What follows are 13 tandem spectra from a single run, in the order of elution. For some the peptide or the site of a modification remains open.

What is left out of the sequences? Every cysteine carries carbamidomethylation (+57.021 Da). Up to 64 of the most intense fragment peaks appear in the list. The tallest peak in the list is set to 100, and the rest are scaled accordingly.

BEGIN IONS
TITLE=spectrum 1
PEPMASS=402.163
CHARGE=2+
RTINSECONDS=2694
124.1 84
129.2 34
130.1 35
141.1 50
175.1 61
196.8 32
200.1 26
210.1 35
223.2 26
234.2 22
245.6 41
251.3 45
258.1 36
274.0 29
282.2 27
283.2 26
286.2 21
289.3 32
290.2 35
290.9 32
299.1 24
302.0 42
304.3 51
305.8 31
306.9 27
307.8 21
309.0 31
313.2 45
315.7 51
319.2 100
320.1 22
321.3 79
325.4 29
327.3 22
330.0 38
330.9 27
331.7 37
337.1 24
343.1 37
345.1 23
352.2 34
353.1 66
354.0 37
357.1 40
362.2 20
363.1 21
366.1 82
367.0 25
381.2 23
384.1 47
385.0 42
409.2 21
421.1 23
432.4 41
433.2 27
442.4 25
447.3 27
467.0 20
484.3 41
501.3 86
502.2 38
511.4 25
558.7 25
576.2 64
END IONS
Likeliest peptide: not identified

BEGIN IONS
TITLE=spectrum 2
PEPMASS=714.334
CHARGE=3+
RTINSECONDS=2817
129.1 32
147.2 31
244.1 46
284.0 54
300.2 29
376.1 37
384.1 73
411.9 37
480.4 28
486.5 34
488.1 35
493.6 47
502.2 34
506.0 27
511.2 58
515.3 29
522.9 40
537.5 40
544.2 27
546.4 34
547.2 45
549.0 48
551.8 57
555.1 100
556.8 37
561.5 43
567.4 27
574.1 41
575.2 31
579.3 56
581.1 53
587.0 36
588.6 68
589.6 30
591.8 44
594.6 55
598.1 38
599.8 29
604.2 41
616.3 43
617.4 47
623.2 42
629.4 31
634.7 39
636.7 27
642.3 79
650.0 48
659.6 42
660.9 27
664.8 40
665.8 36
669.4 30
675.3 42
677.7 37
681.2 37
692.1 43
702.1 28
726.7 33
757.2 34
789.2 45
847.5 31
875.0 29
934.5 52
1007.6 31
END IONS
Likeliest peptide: not identified

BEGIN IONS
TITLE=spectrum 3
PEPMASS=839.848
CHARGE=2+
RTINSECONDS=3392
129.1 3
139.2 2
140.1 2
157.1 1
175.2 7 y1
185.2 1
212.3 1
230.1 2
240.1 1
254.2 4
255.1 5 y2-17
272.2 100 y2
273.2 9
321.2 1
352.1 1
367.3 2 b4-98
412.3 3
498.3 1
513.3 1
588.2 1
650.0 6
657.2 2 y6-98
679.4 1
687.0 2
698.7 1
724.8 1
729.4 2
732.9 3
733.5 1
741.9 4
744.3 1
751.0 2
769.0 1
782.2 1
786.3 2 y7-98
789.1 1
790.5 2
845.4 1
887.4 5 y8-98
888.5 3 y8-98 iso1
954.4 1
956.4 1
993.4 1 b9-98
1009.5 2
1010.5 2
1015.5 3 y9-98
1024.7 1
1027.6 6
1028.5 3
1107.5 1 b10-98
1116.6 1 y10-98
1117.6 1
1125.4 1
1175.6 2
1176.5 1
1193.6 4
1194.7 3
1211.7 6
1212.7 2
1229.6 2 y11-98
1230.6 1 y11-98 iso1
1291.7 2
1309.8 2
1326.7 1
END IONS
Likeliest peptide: PSS(ph)LTKTES(ph)NSDPR
P(correct): 0.75
Other possibilities: PSS(ph)LTKTESNS(ph)DPR (confidence 0.10); PSS(ph)LTKT(ph)ESNSDPR (confidence 0.05)
Same sequence; the site is what is uncertain.
From protein: Polyamine transporter 4 (TPO4, Q12256)

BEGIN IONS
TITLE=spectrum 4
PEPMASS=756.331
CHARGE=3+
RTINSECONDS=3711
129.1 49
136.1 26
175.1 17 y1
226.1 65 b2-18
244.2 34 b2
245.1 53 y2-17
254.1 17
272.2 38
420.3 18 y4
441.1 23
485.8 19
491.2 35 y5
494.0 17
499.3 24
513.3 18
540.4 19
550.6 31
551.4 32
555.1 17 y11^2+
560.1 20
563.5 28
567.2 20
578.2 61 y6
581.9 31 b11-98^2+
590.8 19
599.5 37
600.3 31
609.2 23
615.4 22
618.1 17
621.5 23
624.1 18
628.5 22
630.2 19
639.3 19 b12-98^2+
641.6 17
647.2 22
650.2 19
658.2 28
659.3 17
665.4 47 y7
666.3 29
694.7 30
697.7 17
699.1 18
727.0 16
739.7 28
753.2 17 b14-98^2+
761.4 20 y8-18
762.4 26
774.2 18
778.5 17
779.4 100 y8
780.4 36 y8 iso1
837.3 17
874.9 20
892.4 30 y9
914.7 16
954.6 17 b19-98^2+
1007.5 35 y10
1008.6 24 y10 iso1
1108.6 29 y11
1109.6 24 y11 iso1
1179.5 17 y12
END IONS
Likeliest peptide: DKS(ph)KPSS(ph)PTATDINSSASASR
P(correct): 0.45
Other possibilities: DKSKPS(ph)S(ph)PTATDINSSASASR (confidence 0.25); DKS(ph)KPS(ph)SPTATDINSSASASR (confidence 0.10); DKSKPSS(ph)PT(ph)ATDINSSASASR (confidence 0.05)
Same sequence; the site is what is uncertain.
From protein: Uncharacterized protein JIP4 (JIP4, Q03361)

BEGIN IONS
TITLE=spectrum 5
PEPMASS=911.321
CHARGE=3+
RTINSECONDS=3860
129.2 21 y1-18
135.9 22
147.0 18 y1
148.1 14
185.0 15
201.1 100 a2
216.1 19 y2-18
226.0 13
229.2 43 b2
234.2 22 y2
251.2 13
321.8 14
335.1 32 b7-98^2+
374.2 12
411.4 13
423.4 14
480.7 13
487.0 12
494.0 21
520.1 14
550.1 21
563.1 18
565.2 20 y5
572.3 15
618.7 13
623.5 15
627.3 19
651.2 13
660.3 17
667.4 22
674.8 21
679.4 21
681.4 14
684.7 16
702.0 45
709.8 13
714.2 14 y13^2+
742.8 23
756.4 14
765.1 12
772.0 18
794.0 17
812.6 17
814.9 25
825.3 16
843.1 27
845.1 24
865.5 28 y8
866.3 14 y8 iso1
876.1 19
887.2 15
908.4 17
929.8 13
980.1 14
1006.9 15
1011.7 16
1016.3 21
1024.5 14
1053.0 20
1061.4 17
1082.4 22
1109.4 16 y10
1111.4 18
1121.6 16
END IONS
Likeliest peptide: DLADS(ph)GKNEES(ph)SDDDEGNEDSESK
P(correct): 0.40
Other possibilities: DLADS(ph)GKNEESS(ph)DDDEGNEDSESK (confidence 0.35); DLADSGKNEES(ph)S(ph)DDDEGNEDSESK (confidence 0.10); something else (confidence 0.15)
Same sequence; the site is what is uncertain.
From protein: Securin (PDS1, P40316)

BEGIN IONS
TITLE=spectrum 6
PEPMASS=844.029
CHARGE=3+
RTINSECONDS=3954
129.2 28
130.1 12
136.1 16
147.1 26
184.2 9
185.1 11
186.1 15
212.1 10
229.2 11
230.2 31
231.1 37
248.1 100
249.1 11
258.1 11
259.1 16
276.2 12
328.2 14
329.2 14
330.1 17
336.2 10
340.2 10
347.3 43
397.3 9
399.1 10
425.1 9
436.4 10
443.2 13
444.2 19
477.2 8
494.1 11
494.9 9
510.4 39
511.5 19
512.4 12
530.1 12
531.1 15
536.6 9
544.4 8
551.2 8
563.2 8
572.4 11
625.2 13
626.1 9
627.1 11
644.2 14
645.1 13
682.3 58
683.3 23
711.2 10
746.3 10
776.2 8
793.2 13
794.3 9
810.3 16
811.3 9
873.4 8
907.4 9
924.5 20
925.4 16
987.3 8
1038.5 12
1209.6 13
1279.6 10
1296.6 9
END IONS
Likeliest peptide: not identified

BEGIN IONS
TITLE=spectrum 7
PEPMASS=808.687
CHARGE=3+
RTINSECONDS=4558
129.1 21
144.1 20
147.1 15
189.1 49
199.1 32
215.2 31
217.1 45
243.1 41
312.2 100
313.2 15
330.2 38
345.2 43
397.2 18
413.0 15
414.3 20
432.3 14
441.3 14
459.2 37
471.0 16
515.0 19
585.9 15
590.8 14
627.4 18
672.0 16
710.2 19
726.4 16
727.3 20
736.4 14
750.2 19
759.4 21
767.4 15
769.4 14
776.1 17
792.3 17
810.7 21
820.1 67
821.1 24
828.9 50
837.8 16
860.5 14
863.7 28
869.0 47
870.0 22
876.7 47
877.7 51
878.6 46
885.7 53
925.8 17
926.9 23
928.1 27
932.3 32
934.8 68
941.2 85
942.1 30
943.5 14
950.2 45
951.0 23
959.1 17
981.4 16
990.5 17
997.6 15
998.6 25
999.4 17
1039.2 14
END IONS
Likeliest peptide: no peptide assigned

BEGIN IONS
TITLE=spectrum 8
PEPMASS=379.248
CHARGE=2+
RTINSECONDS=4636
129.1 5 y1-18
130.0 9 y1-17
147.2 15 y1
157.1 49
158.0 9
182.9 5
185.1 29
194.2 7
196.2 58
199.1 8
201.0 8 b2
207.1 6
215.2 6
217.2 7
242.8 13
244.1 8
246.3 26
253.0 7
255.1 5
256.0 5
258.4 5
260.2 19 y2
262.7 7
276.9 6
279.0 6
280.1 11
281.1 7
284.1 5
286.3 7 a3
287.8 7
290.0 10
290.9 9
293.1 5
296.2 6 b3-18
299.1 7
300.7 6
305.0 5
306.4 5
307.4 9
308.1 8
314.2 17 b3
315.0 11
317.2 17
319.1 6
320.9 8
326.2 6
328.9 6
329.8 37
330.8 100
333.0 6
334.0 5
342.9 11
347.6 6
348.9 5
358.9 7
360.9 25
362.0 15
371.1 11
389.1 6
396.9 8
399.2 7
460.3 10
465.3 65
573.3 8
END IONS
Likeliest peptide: SLISPLK
P(correct): 0.25
Other possibilities: LSLISPK (confidence 0.15); something else (confidence 0.60)
The fragments do not clearly separate these candidates.

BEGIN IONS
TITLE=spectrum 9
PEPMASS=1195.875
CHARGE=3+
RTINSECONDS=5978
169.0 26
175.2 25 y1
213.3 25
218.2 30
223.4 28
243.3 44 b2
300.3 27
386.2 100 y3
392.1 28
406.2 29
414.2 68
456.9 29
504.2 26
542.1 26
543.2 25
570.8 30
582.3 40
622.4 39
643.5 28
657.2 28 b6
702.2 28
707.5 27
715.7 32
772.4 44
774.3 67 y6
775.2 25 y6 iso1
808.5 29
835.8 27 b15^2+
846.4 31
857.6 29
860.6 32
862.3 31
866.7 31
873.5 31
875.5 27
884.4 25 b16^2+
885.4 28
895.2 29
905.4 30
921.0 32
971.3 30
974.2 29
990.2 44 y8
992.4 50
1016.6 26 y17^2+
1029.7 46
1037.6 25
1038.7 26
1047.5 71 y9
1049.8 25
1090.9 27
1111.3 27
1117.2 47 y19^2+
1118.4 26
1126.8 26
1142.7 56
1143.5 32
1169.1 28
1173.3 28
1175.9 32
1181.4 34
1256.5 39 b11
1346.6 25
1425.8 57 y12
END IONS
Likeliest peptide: NKVEGEENENIPSNDPAYCSYQGTDFQIPNR
P(correct): 0.99
Other possibilities: nothing close
Calculated mass: 3584.5750 Da; Bond coverage: 13 of 30; From protein: Magnesium transporter ALR1 (ALR1, Q08269); Stretches of unproven order: N1-K2, V3-E6, E7-I11, S13-N14, A17-C19, S20-Q22, T24-D25, F26-I28, P29-N30

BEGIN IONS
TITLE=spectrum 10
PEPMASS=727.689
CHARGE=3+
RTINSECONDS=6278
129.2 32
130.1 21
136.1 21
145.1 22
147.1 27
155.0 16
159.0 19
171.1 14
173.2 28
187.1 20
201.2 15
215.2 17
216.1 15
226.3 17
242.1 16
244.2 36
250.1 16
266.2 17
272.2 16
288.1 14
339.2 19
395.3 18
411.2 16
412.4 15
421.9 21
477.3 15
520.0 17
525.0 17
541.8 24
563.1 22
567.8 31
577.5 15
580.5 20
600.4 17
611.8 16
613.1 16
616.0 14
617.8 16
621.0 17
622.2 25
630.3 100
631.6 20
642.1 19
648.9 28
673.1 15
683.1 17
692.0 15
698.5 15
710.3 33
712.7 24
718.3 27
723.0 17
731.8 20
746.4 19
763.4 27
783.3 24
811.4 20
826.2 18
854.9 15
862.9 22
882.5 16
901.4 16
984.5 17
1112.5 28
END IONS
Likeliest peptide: unidentified

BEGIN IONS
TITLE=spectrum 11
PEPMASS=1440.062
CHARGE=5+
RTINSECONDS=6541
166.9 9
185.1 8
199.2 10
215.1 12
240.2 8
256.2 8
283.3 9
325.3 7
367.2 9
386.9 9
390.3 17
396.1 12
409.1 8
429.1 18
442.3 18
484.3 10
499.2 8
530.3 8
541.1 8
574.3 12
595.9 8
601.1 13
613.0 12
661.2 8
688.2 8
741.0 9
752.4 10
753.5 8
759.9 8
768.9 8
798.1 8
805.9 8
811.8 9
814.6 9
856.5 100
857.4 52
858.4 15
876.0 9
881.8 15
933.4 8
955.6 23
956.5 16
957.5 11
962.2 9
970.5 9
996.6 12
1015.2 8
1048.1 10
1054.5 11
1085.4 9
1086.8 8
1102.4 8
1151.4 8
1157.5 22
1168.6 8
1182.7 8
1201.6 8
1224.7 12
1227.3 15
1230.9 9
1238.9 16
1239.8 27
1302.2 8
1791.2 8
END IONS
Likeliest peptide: none found

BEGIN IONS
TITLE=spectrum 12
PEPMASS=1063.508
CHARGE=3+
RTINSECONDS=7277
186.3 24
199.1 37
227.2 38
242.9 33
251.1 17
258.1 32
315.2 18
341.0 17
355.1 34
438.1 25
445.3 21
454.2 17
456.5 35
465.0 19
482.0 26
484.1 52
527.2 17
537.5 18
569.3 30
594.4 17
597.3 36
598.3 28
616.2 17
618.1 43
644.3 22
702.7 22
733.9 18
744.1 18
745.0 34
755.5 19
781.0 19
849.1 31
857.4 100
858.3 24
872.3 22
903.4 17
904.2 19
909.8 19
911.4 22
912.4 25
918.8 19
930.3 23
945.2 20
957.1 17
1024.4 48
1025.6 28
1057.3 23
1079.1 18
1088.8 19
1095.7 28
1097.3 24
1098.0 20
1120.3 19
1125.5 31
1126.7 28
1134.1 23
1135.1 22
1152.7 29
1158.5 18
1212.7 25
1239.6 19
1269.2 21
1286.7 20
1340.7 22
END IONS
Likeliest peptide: none found

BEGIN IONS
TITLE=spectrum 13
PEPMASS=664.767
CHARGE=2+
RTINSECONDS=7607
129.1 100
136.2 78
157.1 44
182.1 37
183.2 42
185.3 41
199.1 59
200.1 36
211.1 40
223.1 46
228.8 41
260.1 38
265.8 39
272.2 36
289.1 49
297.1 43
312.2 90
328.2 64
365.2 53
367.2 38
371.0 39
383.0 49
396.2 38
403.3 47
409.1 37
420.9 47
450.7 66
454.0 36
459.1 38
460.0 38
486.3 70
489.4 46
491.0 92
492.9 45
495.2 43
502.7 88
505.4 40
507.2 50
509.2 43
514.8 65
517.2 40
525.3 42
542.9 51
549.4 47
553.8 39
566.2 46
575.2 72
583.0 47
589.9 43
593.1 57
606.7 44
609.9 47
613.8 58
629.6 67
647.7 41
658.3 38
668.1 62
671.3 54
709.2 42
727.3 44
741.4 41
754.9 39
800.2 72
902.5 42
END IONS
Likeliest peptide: not identified

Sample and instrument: Sample species: Saccharomyces cerevisiae. The digestion used trypsin. Mass spectrometer: Orbitrap Fusion Lumos. Fragment tolerance: 0.5 m/z.